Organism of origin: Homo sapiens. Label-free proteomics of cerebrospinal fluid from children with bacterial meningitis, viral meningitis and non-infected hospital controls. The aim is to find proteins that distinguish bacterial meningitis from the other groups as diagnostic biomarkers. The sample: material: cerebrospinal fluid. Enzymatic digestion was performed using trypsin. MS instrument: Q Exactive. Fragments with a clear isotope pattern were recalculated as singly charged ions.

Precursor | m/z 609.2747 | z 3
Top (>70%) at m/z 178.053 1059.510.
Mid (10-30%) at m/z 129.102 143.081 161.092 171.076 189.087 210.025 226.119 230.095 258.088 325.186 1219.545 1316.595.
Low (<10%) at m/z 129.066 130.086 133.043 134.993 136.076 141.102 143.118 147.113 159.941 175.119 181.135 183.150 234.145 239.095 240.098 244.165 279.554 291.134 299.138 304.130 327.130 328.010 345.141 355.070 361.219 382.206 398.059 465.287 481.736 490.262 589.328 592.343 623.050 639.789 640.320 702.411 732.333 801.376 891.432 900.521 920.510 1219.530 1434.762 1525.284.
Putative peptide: STSSFPC(cam)PAGH(cam)FNGFR - 75%
Observed mass: 1824.802 Da
Fragment matches:
  1059.510 y9
  1316.595 y11
  1219.545 y10
  189.087 b2
  161.092 a2
  226.119 PAG internal
  171.076 b2-H2O
  175.119 y1
  640.320 y5
  133.043 immonium C(cam)
  345.141 b4-H2O
  732.333 y12++
  891.432 y7
  481.736 y8++